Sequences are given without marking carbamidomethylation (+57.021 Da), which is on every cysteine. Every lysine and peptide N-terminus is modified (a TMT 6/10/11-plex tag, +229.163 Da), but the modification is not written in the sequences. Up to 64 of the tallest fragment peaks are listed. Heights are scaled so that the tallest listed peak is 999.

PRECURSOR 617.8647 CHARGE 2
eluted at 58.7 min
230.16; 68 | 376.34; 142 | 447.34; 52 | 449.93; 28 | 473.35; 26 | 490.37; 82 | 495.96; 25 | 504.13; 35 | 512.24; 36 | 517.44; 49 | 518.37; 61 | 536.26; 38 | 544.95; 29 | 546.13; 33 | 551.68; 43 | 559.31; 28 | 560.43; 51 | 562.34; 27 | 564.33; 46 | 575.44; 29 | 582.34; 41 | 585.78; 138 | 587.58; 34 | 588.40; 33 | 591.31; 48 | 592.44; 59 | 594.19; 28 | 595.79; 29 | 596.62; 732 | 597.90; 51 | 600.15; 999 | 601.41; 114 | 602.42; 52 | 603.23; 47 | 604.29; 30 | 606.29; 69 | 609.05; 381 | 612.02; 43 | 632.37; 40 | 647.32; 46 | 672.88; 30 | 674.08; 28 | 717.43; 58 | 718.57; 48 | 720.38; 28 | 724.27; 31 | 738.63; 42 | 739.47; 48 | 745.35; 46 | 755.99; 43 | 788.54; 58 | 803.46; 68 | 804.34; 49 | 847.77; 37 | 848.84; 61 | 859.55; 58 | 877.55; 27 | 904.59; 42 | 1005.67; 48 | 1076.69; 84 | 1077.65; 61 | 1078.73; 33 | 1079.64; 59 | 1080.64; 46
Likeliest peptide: TWAEAAK
Estimated confidence: 99%
Modifications: only the fixed ones; Monoisotopic mass: 1233.7123 Da; Mass error: +2.0 ppm; Share of listed intensity explained: 19%; From protein: Putative Polycomb group protein ASXL2 (ASXL2, Q76L83); Taxon: Homo sapiens; Neutral mass: 1233.715 Da
Interpreted peaks:
y1	376.34
y2	447.34
b2	517.44
y3	518.37
a3	560.43
b3	588.40
parent-H2O++	609.05
b4	717.43
b5	788.54
b6	859.55
y6	904.59

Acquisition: Origin (species): Homo sapiens. Sample details: run type: fraction series; strain: Jurkat; material: cells; health: T-cell acute lymphoblastic leukemia cell line; time: 4 hours; tmt channels: vehicle (DMSO) x3, ALV1 1 µM, ALV2 1 µM; fraction: 13. Peptides were produced with trypsin as the protease. Mass spectrometer: Orbitrap Fusion Lumos. Fragmentation method: CID. MS2 resolution: low (0.5 m/z tolerance).